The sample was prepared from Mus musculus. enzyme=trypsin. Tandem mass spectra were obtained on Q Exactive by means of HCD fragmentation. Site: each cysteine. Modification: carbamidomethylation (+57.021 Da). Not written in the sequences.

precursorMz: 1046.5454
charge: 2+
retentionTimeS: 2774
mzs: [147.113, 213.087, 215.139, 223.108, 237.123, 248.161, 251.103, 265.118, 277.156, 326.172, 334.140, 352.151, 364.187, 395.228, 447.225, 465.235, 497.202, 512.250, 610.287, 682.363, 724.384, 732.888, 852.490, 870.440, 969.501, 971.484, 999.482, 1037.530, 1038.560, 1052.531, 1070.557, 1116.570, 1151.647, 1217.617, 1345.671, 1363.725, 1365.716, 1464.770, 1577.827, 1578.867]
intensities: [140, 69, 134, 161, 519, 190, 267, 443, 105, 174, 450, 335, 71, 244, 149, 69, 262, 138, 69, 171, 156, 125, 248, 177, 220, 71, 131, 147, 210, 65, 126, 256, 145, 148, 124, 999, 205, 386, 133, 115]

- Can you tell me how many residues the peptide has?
  Residues: 17.

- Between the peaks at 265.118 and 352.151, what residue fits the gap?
  Peak-to-peak difference 87.033; matches serine (S), residue mass 87.032.

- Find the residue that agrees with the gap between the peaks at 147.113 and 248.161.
  The interval measures 101.048 and matches threonine (T), residue mass 101.048.

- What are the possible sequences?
  TYSYLTPDLWKETVFTK - 0.99

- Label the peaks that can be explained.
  {"147.113": "y1+", "213.087": "PD internal", "215.139": "LT internal", "223.108": "YS-CO internal", "237.123": "a2+", "248.161": "y2+", "251.103": "YS internal", "265.118": "b2+", "277.156": "YL internal", "326.172": "PDL internal", "334.140": "b3-H2O+", "352.151": "b3+", "364.187": "SYL internal", "395.228": "y3+", "465.235": "SYLT internal", "497.202": "b4-H2O+", "512.250": "PDLW internal", "610.287": "b5-H2O+", "682.363": "y11++", "724.384": "y6+", "732.888": "y12++", "852.490": "y7+", "1037.530": "precursor-H2O++", "1038.560": "y8+", "1151.647": "y9+", "1363.725": "y11+", "1464.770": "y12+"}